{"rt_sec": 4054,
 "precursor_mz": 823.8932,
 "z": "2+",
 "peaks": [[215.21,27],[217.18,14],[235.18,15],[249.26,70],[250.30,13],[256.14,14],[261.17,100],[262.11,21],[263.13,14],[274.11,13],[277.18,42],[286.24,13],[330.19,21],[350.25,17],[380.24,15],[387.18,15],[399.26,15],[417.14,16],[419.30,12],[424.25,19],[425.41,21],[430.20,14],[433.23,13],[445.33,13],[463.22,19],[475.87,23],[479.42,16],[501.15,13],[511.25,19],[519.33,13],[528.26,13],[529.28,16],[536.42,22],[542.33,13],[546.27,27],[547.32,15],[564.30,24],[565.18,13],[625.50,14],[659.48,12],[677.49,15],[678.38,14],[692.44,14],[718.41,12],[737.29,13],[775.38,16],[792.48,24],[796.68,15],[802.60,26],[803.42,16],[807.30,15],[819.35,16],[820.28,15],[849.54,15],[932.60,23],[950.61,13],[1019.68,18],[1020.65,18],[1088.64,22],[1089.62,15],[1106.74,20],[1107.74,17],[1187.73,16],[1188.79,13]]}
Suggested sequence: LTDSFLDGTSSVYLE, probability 0.99
Formula: C73H111N15O28 | Theoretical neutral mass: 1645.7723 Da | Explained intensity: 26% | Cleavages seen: 10 of 14
Peak annotations: 215.21: b2; 261.17: y2; 330.19: b3; 399.26: b4-H2O; 417.14: b4; 424.25: y3; 546.27: b5-H2O; 564.30: b5; 677.49: b6; 792.48: b7; 849.54: b8; 950.61: b9

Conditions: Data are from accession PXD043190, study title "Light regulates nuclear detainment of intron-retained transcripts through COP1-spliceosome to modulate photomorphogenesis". Organism(s): Arabidopsis thaliana. Conditions of this sample: genotype: DCS4 overexpression (Flag tag); treatment: immunoprecipitation bait DCS4 (Flag tag). Protease for the digest: trypsin. Mass spectrometer: Orbitrap Fusion. Fragmentation method: HCD. Fragment masses are of low resolution, good to about 0.5 m/z.